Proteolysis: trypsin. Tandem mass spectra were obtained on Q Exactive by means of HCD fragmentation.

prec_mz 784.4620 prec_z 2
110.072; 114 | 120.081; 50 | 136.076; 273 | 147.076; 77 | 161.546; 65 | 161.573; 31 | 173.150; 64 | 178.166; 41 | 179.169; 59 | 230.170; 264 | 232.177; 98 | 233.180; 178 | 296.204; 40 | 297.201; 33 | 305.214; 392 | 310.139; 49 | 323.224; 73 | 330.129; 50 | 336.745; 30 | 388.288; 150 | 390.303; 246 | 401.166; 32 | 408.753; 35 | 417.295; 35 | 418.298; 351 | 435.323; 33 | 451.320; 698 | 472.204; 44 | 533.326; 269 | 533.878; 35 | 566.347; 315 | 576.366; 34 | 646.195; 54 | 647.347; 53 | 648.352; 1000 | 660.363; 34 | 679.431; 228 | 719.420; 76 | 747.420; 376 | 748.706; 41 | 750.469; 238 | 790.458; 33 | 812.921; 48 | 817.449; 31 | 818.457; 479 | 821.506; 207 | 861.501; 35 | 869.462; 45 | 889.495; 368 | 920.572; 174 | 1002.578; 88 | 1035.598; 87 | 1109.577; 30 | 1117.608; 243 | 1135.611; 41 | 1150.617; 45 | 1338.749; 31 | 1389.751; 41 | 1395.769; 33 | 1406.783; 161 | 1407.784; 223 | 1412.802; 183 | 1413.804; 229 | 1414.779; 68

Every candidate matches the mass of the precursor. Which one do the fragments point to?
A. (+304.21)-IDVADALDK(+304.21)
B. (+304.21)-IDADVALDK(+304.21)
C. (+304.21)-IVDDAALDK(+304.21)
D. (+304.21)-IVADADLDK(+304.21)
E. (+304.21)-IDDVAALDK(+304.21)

It's E: (+304.21)-IDDVAALDK(+304.21).

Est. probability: 99%
Explained peaks:
451.320 → y1
566.347 → y2
679.431 → y3
750.469 → y4
821.506 → y5
920.572 → y6
1035.598 → y7
1150.617 → y8
418.298 → b1
533.326 → b2
648.352 → b3
747.420 → b4
818.457 → b5
889.495 → b6
1002.578 → b7
1117.608 → b8
390.303 → a1
790.458 → a5
861.501 → a6
330.129 → internal-DDV
401.166 → internal-DDVA
305.214 → cleaved tag